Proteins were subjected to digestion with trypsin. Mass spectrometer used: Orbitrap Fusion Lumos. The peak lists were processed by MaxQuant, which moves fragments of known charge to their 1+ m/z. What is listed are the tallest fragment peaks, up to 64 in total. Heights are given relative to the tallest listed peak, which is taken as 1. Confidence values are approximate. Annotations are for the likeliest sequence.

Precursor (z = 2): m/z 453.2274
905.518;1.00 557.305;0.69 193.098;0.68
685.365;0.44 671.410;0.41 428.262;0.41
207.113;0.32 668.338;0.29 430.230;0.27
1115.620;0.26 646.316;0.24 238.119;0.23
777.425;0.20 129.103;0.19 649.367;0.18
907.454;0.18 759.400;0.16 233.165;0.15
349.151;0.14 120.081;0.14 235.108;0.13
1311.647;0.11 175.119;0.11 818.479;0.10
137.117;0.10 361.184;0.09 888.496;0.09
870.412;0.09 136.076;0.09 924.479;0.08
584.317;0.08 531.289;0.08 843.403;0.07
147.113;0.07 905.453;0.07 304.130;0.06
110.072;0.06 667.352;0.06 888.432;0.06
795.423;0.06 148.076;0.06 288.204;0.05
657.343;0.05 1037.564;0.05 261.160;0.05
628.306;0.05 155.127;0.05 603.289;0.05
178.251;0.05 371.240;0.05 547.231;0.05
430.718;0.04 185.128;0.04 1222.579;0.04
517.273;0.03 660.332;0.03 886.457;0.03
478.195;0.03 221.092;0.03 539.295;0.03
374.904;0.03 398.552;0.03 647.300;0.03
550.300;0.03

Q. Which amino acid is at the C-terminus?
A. Residue: arginine (R).

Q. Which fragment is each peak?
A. {"y1": 175.119, "y3": 371.240, "y4": 428.262, "y5": 557.305, "y6": 685.365, "b1": 221.092, "b2": 349.151, "b3": 478.195, "y5-H2O": 539.295, "y6-H2O": 667.352, "y6-NH3": 668.338, "a1": 193.098, "precursor": 905.453, "imm(Y)": 136.076}

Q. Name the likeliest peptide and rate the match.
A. (cam)-YQEGPVR - probable, 85%

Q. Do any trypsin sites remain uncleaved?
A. No missed sites.

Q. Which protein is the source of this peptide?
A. Biotin--protein ligase (HLCS, P50747), residues 291 to 297.

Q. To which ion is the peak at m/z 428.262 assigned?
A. That's y4 at m/z 428.262, in other words the last 4 residues (GPVR), charge 1+.

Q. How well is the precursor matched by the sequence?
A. Since the calculated m/z is 453.2274, the error works out to 0.0 ppm.